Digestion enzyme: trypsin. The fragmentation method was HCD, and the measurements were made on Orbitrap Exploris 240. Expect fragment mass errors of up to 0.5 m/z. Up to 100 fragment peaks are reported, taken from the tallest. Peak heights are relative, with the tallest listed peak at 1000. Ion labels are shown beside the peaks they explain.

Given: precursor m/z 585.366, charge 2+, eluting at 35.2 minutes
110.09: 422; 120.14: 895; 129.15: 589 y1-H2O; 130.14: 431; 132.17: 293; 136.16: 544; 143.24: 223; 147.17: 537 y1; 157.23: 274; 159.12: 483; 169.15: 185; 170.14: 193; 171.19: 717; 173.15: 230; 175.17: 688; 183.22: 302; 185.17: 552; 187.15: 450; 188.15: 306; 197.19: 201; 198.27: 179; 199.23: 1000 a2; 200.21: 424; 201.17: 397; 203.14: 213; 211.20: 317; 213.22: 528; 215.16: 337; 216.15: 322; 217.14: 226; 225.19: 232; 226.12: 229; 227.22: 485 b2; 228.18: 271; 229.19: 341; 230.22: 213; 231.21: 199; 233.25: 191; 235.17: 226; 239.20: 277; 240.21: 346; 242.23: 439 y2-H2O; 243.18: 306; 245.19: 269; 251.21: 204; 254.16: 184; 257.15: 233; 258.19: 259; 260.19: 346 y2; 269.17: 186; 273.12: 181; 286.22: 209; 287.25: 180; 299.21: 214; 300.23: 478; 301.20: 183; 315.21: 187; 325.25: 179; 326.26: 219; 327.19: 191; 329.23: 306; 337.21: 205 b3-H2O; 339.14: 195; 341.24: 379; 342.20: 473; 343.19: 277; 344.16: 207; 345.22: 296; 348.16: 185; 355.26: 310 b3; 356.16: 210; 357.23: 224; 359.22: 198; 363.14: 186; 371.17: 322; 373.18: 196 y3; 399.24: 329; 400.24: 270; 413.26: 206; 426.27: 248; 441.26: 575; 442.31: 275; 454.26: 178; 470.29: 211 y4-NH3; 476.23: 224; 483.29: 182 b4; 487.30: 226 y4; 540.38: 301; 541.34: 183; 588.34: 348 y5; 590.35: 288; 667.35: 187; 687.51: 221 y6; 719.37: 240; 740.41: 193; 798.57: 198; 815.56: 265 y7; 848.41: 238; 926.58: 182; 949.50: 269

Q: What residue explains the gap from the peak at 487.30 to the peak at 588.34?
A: The gap amounts to 101.04; the matching residue is threonine (T) at residue mass 101.05.

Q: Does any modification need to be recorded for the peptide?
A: None.

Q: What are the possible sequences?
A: ILQQVTNILK
Assignment confidence: 0.99
Other candidates: -